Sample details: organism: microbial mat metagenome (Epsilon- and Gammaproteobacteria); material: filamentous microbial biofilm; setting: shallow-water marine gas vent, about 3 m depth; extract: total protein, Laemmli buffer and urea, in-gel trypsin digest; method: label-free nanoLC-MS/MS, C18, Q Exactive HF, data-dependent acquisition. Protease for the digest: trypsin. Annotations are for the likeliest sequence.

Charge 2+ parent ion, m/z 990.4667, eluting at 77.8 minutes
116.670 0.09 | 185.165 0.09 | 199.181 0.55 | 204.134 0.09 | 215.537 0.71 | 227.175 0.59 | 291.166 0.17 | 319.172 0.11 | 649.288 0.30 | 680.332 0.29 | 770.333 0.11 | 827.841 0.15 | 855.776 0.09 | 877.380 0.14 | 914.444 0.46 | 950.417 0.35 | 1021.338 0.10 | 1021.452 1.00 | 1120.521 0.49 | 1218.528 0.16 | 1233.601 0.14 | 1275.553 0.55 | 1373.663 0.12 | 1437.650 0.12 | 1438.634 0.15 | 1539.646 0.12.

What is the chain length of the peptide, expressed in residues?
Number of residues: 20.

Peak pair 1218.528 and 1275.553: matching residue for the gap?
Difference 57.025, in line with glycine (G) (residue mass 57.021).

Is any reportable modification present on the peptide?
Yes, it has carbamidomethylation on C10.

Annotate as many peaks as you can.
y2 (204.134); y3 (291.166); y8 (680.332); y10 (914.444); y13 (1218.528); y14 (1275.553); y16 (1539.646); y16^2 (770.333); y17^2 (827.841); y18^2 (877.380); b2 (227.175); a2 (199.181)

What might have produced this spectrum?
1) IIVDTYGGSC(cam)PHGGGAFSGK (prob. 0.99)

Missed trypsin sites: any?
Zero.

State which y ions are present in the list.
y2, y3, y8, y10, y13, y14, y16, y17 and y18.

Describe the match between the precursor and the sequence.
The calculated m/z is 990.4676, so the error is -0.9 ppm.